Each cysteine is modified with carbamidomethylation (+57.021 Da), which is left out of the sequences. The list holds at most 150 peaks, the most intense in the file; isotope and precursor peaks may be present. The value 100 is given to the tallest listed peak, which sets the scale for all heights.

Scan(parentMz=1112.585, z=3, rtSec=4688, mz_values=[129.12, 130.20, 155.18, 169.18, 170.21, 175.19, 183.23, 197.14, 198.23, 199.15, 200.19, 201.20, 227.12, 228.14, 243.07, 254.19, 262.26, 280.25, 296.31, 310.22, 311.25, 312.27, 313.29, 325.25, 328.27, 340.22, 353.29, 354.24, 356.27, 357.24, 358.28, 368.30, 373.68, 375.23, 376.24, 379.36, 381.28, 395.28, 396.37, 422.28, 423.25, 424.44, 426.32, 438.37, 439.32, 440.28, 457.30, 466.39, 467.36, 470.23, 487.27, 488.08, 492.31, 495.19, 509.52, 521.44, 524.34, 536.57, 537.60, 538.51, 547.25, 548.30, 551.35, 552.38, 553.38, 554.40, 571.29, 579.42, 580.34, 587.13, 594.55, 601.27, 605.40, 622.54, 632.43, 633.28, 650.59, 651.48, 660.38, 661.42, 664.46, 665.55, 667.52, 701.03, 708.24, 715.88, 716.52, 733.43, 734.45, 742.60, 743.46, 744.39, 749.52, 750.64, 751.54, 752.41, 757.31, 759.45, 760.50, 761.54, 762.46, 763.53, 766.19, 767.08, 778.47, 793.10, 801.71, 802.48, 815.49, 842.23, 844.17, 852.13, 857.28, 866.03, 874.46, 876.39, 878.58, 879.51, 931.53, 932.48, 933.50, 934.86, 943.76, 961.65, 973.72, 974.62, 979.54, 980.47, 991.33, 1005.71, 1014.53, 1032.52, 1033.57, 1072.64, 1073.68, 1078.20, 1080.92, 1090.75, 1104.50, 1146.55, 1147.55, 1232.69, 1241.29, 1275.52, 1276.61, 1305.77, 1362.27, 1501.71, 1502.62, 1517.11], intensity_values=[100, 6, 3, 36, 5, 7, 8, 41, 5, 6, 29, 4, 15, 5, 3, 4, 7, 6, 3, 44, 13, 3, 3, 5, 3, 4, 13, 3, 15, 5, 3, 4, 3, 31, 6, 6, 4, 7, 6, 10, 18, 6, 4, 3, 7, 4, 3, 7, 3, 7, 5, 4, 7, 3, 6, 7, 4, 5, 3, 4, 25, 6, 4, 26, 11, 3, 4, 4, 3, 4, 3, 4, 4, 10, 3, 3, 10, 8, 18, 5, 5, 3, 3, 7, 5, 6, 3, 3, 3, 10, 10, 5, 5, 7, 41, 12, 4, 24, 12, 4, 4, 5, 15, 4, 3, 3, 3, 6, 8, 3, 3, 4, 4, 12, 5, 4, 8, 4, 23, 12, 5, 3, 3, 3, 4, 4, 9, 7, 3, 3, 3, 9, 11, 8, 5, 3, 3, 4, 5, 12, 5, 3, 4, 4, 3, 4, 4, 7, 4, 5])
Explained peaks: nothing assigned
Peptide candidates: no peptide assigned

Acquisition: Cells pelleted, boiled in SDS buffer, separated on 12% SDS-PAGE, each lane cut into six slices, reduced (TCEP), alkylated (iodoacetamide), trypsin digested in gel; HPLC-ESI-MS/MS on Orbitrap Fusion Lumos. Cleavage enzyme: trypsin. Instrument used: Orbitrap Fusion Lumos. The fragment scans are low resolution (about ±0.5 m/z).